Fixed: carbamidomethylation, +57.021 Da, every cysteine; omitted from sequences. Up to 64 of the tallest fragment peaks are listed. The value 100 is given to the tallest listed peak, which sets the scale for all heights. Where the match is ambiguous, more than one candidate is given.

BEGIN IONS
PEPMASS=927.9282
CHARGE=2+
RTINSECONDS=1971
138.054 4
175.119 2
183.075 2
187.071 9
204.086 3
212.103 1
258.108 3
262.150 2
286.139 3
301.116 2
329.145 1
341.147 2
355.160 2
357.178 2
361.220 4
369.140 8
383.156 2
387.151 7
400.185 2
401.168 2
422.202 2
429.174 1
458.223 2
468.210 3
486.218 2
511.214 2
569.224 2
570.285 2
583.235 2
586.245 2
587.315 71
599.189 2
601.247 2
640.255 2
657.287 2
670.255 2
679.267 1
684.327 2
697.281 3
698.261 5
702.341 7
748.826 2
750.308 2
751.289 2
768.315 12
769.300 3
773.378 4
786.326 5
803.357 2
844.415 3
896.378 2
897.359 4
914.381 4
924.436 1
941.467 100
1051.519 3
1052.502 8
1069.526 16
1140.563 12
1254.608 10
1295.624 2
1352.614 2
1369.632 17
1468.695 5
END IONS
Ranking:
- EAGEVDNAQPAADPEVSR | almost certain, 99%
Chemical formula: C75H119N23O32
Calculated mass: 1853.8391 Da
Error: +1.5 ppm
Explained intensity: 91%
Protein match: Transmembrane protein (TGME49_219810, S8G8I6)
Position in protein: 97-114
Assignments:
- y9, 941.467
- y5, 587.315
- y13, 1369.632
- y10, 1069.526
- b8-H2O, 768.315
- y11, 1140.563
- y12, 1254.608
- int(GE), 187.071
- y10-NH3, 1052.502
- b4-H2O, 369.140
- y6, 702.341
- b4, 387.151
- y14, 1468.695
- b8, 786.326
- b7-NH3, 698.261
- y7, 773.378
- b9, 914.381
- y3, 361.220
- b9-NH3, 897.359
- b8-NH3, 769.300
- b5-H2O, 468.210
- int(GEV), 286.139
- y8, 844.415
- y10-H2O, 1051.519
- b7-H2O, 697.281
- b3, 258.108
- b6, 601.247
- y2, 262.150
- b2-H2O, 183.075
- int(VDNA), 400.185
- y5-NH3, 570.285
- b5, 486.218
- int(DNA), 301.116
- b9-H2O, 896.378
- y13-NH3, 1352.614
- int(PAAD), 355.160
- a5, 458.223
- y1, 175.119
- b6-H2O, 583.235
- y6-H2O, 684.327
- int(GEVD), 401.168
- int(AGEV), 357.178
- int(VDN), 329.145
- int(DNAQ), 429.174
- y9-NH3, 924.436

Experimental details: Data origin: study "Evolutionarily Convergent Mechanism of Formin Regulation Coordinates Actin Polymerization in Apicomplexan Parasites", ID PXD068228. The sample derives from Toxoplasma gondii ME49. Proteins were subjected to digestion with trypsin. MS/MS acquired on Orbitrap Eclipse.